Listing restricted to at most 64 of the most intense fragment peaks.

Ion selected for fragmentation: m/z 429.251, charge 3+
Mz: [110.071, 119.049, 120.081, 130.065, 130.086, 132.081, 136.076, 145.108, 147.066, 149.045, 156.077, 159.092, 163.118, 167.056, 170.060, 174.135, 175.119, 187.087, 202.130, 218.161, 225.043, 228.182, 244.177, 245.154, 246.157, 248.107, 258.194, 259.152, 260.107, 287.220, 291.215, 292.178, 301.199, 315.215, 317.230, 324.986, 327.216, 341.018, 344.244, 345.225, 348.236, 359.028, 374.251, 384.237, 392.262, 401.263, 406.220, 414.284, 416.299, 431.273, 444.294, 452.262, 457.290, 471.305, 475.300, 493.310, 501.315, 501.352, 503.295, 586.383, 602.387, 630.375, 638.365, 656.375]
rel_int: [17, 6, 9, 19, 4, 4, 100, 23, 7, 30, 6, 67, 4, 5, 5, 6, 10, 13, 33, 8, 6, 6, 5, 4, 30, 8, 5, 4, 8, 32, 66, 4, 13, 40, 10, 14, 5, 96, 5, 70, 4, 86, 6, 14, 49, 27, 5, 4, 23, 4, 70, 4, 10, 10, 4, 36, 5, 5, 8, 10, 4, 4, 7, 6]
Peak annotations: y1 (291.215); y2 (392.262); y3 (493.310); y4 (656.375); b1 (246.157); b2 (345.225); b3 (444.294); b4 (630.375); y2-H2O (374.251); y3-H2O (475.300); y4-H2O (638.365); b2-H2O (327.216); a1 (218.161); a2 (317.230); a3 (416.299); immonium Y (136.076); immonium W (159.092); tag ion (145.108)
Assignment: [iTRAQ4plex]-TVVWYTTK[iTRAQ4plex]
ID confidence: almost certain, 99%
PTMs: an iTRAQ 4-plex tag on the N-terminus and an iTRAQ 4-plex tag on K8
Elemental formula: C56[13C]6H96N12[15N]2O15
Monoisotopic mass: 1284.7322 Da
Share of listed intensity explained: 48%
Bond coverage: 7 of 7
Protein match: Tissue alpha-L-fucosidase (Fuca1, Q99LJ1)
Protein positions: 370-377
Organism: Mus musculus
Stretches of unproven order: none

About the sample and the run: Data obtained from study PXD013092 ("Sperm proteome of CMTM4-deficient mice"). The sample is from Mus musculus. Proteins were subjected to digestion with trypsin. Note that the instrument was Q Exactive.